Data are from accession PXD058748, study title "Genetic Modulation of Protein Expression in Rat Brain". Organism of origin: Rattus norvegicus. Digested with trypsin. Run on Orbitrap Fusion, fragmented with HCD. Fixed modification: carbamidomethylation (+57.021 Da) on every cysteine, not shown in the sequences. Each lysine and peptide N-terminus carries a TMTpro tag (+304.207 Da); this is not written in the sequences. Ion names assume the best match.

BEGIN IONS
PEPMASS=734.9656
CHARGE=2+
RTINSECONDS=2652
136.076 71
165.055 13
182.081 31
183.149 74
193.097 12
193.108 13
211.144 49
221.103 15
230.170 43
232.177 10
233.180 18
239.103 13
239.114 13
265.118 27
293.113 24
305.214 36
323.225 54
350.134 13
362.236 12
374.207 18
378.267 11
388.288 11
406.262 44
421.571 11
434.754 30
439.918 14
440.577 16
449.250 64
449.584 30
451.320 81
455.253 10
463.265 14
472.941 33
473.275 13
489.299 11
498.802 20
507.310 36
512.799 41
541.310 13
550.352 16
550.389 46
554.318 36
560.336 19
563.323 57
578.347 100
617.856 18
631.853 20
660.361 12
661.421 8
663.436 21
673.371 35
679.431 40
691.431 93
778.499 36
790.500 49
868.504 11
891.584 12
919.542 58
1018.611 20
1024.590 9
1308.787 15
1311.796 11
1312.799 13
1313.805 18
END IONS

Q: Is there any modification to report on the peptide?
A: No modification to report.

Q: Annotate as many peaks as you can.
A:
- 451.320: y(1)
- 550.389: y(2)
- 679.431: y(3)
- 778.499: y(4)
- 891.584: y(5)
- 406.262: b(1)
- 507.310: b(2)
- 578.347: b(3)
- 691.431: b(4)
- 790.500: b(5)
- 919.542: b(6)
- 1018.611: b(7)
- 661.421: y(3)-H2O
- 489.299: b(2)-H2O
- 560.336: b(3)-H2O
- 378.267: a(1)
- 550.352: a(3)
- 663.436: a(4)
- 305.214: tag ion

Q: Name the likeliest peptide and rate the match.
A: TTAIVEVK
Probability: 99%
Other candidates: none close

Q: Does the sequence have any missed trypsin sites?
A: None were missed.

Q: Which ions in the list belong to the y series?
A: y1, y2, y3, y4 and y5.